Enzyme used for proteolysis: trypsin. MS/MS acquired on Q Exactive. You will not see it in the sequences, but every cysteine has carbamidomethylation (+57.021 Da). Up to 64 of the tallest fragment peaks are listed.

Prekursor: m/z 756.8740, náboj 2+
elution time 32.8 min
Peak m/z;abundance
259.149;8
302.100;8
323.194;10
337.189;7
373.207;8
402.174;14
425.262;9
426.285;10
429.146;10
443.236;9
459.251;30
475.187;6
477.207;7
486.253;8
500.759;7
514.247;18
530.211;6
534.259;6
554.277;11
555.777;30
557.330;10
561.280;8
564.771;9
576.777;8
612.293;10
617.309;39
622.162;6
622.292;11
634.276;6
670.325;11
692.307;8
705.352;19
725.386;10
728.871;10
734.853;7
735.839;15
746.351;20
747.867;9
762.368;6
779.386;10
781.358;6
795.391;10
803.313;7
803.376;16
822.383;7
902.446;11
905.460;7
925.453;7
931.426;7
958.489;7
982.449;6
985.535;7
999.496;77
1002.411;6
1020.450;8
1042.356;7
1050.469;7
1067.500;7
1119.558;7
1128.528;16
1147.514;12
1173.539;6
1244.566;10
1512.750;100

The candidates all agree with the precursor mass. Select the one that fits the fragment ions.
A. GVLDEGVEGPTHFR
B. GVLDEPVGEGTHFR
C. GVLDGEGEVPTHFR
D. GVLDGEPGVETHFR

Final answer: B, GVLDEPVGEGTHFR. Matched ions (b and y): 6 for A, 10 for B, 5 for C and 4 for D.

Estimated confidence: almost certain, 99%
Ions assigned: 459.251 -> y(3); 486.253 -> a(5); 514.247 -> b(5); 555.777 -> y(10)-H2O++; 564.771 -> y(10)++; 617.309 -> y(5); 622.292 -> y(11)++; 670.325 -> y(12)-NH3++; 746.351 -> y(6); 747.867 -> p-H2O++; 803.376 -> y(7); 902.446 -> y(8); 982.449 -> y(9)-NH3; 999.496 -> y(9); 1128.528 -> y(10); 1173.539 -> b(12)-H2O